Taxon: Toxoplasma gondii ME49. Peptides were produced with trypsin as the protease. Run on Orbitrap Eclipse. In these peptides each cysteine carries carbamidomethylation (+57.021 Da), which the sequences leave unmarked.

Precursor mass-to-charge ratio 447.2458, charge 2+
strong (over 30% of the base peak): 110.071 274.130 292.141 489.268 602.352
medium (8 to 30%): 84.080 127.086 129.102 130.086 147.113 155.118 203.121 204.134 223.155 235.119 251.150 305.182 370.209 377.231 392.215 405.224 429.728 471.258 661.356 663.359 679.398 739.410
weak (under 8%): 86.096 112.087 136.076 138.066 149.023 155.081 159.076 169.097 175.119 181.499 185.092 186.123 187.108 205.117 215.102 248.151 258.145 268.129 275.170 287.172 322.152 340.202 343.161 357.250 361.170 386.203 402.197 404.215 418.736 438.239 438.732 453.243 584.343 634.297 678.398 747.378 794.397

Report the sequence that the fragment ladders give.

The neutral mass is 892.477 Da for the 2+ precursor at m/z 447.2458.

Stepping through the y ions from the C-terminus, beginning from water plus a proton (19.018):
y1 147.113: +128.095 = K
y2 204.134: +57.021 = G
y3 305.182: +101.048 = T
y4 392.215: +87.033 = S
y5 489.268: +97.053 = P
y6 602.352: +113.084 = L/I
y7 739.410: +137.058 = H
How far from the last y ion to MH+? 154.07 = maybe G + P; order not shown

b ions, from the N-terminus, starting at a proton (1.007):
b2 155.081: +154.074 = maybe G + P; order not shown
b3 292.141: +137.060 = H
b4 405.224: +113.083 = L/I
b(n) 747.378: +342.154 = unidentified residues
Step from the last b ion to MH+ less water: 128.10 = K

Result: [154.074]HLPSTGK, incomplete where a mass is shown. Any L could be I.

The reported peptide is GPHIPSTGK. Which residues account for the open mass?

- GP: calculated 154.074, observed 154.074
The whole peptide comes to 892.477 Da, against 892.477 measured.

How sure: 99%
Identified fragments:
m/z 147.113: y1
m/z 204.134: y2
m/z 305.182: y3
m/z 392.215: y4
m/z 489.268: y5
m/z 602.352: y6
m/z 739.410: y7
m/z 370.209: y7²⁺
m/z 418.736: y8²⁺
m/z 155.081: b2
m/z 292.141: b3
m/z 405.224: b4
m/z 747.378: b8
m/z 129.102: y1-H2O
m/z 130.086: y1-NH3
m/z 186.123: y2-H2O
m/z 187.108: y2-NH3
m/z 287.172: y3-H2O
m/z 471.258: y5-H2O
m/z 584.343: y6-H2O
m/z 274.130: b3-H2O
m/z 127.086: a2
m/z 377.231: a4
m/z 438.239: prec-H2O²⁺
m/z 438.732: prec-NH3²⁺
m/z 159.076: internal TG
m/z 185.092: internal PS
m/z 223.155: internal HI-CO
m/z 235.119: internal PH
m/z 251.150: internal HI
m/z 343.161: internal PSTG
m/z 84.080: immonium K-NH3
m/z 86.096: immonium L/I
m/z 110.071: immonium H